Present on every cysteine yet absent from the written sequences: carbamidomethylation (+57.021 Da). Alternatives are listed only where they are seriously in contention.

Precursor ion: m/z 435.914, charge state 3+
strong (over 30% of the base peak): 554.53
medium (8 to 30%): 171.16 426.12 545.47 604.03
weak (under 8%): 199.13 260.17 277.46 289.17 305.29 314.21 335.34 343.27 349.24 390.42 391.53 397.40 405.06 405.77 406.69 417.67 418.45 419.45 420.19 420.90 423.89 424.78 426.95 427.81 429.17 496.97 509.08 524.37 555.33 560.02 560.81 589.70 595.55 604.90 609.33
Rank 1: VVDNRLPDHLK
Est. probability: 99%
Modified residues: none; Chemical formula: C57H96N18O17; Intensity explained: 60%; Bond coverage: 4 of 10; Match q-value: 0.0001; Observed mass: 1304.720 Da; Stretches of unproven order: N4-L6, P7-K11
Assignments:
171.16 a2
305.29 y5^2
349.24 b6^2
496.97 y8^2
545.47 y9-H2O^2
554.53 y9^2
604.03 y10^2
609.33 y5

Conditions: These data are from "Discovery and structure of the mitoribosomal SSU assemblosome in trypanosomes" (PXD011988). Sample species: Trypanosoma brucei brucei TREU927. Conditions of this sample: strain: TREU927; material: affinity-purified mitoribosomal small subunit assembly intermediate. Protease for the digest: trypsin. Data were collected on LTQ Orbitrap Elite. MS2 resolution: low (0.5 m/z tolerance).